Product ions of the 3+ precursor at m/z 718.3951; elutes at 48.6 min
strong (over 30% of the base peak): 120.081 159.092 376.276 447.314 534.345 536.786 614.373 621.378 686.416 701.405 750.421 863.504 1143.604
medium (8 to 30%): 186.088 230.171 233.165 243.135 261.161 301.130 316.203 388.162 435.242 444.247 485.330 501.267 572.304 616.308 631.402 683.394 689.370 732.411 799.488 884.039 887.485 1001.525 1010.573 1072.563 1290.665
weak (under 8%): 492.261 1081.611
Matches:
1. (+229.16)-ALAESWNAAFLESSAK(+229.16) (confident, 99%)
Modifications: a TMT 6/10/11-plex tag on the N-terminus and a TMT 6/10/11-plex tag on K16; Molecular formula: C92[13C]8H155N21[15N]2O29; Calculated monoisotopic mass: 2152.1570 Da; Protein: GTP-binding protein Rheb (Rheb, Q62639); Residues: 136-151; Organism: Rattus norvegicus; Residues whose order the peaks leave open: A1-A3
Ion assignments:
F immonium: 120.08
W immonium: 159.09
NA internal: 186.09
cleaved tag: 230.17
FL-CO internal: 233.17
LE internal: 243.14
FL internal: 261.16
WN internal: 301.13
y1: 376.28
SWN internal: 388.16
y2: 447.31
b3: 485.33
y3: 534.35
b4: 614.37
y4: 621.38
b5-H2O: 683.39
b5: 701.41
y5-H2O: 732.41
y5: 750.42
y6: 863.50
b6: 887.49
b7: 1001.53
y7: 1010.57
b8: 1072.56
y8: 1081.61
b9: 1143.60
b10: 1290.67

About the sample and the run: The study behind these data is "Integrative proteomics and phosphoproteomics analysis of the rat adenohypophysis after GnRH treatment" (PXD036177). Sample species: Rattus norvegicus. Sample details: material: adenohypophysis; multiplexed conditions: negative control and GnRH (gonadorelin) treated. Protease used: trypsin. The peptide ions were fragmented by HCD; the mass spectrometer was Q Exactive HF.